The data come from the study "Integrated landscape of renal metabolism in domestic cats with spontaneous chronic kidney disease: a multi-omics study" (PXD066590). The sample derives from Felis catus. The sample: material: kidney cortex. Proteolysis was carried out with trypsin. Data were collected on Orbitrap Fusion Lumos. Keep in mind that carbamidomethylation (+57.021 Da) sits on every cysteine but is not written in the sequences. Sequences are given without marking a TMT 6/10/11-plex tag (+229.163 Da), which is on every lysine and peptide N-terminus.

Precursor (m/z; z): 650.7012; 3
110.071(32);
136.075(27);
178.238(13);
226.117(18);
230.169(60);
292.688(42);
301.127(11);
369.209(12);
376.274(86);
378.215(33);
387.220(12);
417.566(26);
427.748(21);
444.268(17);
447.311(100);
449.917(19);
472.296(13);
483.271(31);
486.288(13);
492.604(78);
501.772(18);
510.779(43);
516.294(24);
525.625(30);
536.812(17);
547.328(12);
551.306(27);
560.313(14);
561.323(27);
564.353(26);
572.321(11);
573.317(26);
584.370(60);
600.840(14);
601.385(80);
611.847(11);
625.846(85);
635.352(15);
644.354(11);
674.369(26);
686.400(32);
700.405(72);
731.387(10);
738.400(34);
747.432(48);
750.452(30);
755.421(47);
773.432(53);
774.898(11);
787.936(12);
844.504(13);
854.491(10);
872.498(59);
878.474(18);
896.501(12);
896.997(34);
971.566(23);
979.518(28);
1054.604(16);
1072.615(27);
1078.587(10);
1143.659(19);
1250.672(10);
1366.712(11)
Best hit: GQGTLSVVTMYHAK
Est. probability: 98%
Modified residues: only the fixed ones
Monoisotopic mass: 1949.0810 Da
Mass error: +0.4 ppm
Cleavages seen: 10 of 13
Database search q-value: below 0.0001
Protein: Complement C3 (C3, A0ABI8ASK7)
Taxon: Felis catus
Neutral mass: 1949.082 Da
Peak assignments: imm H 110.071; imm Y 136.075; intact tag 230.169; y3++ 292.688; int YH 301.127; y1 376.274; int SVVT 387.220; y2 447.311; b4 573.317; y3 584.370; b5 686.400; y4 747.432; b6-H2O 755.421; b6 773.432; a7 844.504; b7-H2O 854.491; b7 872.498; y5 878.474; b8 971.566; y6 979.518; b9-H2O 1054.604; b9 1072.615; y7 1078.587; b11 1366.712